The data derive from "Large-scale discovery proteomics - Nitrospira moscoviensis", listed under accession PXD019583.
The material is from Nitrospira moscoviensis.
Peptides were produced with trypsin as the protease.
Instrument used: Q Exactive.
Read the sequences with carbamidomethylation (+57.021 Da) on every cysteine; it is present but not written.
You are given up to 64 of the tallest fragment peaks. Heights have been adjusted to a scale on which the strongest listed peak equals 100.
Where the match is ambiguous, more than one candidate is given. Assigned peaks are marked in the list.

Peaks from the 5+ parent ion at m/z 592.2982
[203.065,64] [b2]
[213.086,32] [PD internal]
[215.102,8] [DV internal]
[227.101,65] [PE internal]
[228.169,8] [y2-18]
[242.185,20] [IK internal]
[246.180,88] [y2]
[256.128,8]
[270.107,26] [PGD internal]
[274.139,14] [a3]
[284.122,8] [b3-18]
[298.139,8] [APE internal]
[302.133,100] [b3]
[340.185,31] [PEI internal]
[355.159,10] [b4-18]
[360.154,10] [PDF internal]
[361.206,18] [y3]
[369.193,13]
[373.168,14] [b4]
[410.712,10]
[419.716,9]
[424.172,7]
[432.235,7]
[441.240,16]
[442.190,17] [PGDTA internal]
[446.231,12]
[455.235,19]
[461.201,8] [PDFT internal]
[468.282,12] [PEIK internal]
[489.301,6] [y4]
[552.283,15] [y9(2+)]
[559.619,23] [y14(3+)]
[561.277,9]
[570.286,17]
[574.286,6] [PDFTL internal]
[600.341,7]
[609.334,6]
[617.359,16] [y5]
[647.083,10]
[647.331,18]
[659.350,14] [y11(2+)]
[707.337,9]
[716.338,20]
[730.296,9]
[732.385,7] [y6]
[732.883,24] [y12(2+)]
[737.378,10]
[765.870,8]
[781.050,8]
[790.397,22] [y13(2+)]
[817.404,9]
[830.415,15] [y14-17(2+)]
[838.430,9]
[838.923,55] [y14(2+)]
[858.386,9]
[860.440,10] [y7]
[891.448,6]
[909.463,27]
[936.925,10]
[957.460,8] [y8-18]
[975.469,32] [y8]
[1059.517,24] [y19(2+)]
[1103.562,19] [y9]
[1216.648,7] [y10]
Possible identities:
#1 SDVAPEIKPGDTAPDFTLKDQDQKDVK	99%
PTMs: none
Formula: C128H205N33O47
Intensity explained: 74%
Protein match: Peroxiredoxin (bcp2, A0A0K2GIB3)
Location: 2-28
Species: Nitrospira moscoviensis